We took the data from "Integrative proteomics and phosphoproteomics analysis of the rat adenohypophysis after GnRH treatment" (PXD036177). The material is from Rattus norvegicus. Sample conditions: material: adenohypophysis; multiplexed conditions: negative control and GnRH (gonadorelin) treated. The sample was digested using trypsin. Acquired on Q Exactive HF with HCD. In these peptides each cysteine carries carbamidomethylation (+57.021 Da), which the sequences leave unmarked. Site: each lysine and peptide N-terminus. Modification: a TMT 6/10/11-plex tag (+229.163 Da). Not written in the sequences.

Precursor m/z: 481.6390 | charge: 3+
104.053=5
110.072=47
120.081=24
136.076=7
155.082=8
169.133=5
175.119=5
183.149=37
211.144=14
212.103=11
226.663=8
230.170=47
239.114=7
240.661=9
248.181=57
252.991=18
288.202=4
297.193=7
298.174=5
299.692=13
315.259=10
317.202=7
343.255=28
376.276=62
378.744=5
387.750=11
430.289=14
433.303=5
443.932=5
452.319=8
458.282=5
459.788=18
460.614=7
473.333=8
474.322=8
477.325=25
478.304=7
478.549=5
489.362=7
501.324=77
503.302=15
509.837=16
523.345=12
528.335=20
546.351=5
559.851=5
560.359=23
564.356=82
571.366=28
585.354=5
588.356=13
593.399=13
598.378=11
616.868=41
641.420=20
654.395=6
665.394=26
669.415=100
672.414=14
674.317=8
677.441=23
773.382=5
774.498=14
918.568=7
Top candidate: SLAPAPLSTK (prob. 99%)
Formula: C60[13C]8H117N13[15N]2O18; Cleavages seen: 9 of 9; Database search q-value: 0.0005; Source protein: Pituitary homeobox 1 (Pitx1, Q99NA7); Protein positions: 189-198; Taxon: Rattus norvegicus; Measured neutral mass: 1441.895 Da
Assigned peaks:
whole tag 230.170
internal-PLS 298.174
b1 317.202
y1 376.276
y5-H2O 2+ 378.744
y5 2+ 387.750
b2 430.289
a3 473.333
y2 477.325
b3 501.324
y3-H2O 546.351
y3 564.356
b4 598.378
a5 641.420
b5 669.415
y4 677.441
y5 774.498